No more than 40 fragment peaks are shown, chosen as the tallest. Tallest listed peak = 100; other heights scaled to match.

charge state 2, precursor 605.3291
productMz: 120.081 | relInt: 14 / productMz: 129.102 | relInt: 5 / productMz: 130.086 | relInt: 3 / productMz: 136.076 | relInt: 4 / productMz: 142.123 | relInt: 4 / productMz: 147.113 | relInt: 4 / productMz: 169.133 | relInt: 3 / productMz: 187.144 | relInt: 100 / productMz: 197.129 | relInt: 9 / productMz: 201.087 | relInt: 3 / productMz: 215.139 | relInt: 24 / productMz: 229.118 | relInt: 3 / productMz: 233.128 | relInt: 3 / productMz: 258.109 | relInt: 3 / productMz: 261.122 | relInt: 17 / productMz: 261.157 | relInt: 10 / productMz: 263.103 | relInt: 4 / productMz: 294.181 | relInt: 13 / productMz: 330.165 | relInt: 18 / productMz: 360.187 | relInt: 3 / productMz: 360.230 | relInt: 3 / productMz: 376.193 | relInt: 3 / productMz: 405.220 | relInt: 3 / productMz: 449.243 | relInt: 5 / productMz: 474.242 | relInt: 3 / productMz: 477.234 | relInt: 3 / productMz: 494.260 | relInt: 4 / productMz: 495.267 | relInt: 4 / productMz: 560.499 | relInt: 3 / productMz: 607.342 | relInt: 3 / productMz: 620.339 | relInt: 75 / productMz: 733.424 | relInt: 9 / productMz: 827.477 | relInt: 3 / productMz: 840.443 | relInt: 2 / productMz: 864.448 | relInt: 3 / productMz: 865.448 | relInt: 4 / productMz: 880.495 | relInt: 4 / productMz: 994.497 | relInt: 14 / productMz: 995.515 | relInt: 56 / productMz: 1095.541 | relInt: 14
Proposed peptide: TIDFIPYVNK
Probability correct: 0.99
Intensity explained: 80% | Bonds covered: 7 of 9 | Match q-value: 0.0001 | Protein's organism: Trichoplusia ni | Precursor neutral mass: 1208.644 Da | Residues the ladder does not order: T1-I2, P6-Y7
Fragment matches:
productMz: 120.081 | relInt: 14 | id: immonium F / productMz: 129.102 | relInt: 5 | id: y1-H2O / productMz: 130.086 | relInt: 3 | id: y1-NH3 / productMz: 136.076 | relInt: 4 | id: immonium Y / productMz: 142.123 | relInt: 4 | id: unknown / productMz: 147.113 | relInt: 4 | id: y1 / productMz: 169.133 | relInt: 3 | id: unknown / productMz: 187.144 | relInt: 100 | id: a2 / productMz: 197.129 | relInt: 9 | id: b2-H2O / productMz: 201.087 | relInt: 3 | id: unknown / productMz: 215.139 | relInt: 24 | id: b2 / productMz: 229.118 | relInt: 3 | id: internal-ID / productMz: 233.128 | relInt: 3 | id: internal-PY-CO / productMz: 258.109 | relInt: 3 | id: unknown / productMz: 261.122 | relInt: 17 | id: internal-PY / productMz: 261.157 | relInt: 10 | id: y2 / productMz: 263.103 | relInt: 4 | id: internal-DF / productMz: 294.181 | relInt: 13 | id: unknown / productMz: 330.165 | relInt: 18 | id: b3 / productMz: 360.187 | relInt: 3 | id: unknown / productMz: 360.230 | relInt: 3 | id: y3 / productMz: 376.193 | relInt: 3 | id: unknown / productMz: 405.220 | relInt: 3 | id: unknown / productMz: 449.243 | relInt: 5 | id: a4 / productMz: 474.242 | relInt: 3 | id: unknown / productMz: 477.234 | relInt: 3 | id: b4 / productMz: 494.260 | relInt: 4 | id: unknown / productMz: 495.267 | relInt: 4 | id: unknown / productMz: 560.499 | relInt: 3 | id: unknown / productMz: 607.342 | relInt: 3 | id: unknown / productMz: 620.339 | relInt: 75 | id: y5 / productMz: 733.424 | relInt: 9 | id: y6 / productMz: 827.477 | relInt: 3 | id: unknown / productMz: 840.443 | relInt: 2 | id: unknown / productMz: 864.448 | relInt: 3 | id: unknown / productMz: 865.448 | relInt: 4 | id: unknown / productMz: 880.495 | relInt: 4 | id: y7 / productMz: 994.497 | relInt: 14 | id: unknown / productMz: 995.515 | relInt: 56 | id: y8 / productMz: 1095.541 | relInt: 14 | id: unknown

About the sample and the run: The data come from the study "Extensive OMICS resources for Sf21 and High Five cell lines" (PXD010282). The study's record names Spodoptera frugiperda and Trichoplusia ni. Conditions of this sample: strain: High Five; material: cells; extract: tryptic peptides, high pH reversed-phase prefractionated; method: MaxQuant Andromeda peak list, HCD FTMS. Cleavage enzyme: trypsin. Where isotope peaks gave a fragment's charge, it was converted to its singly charged m/z.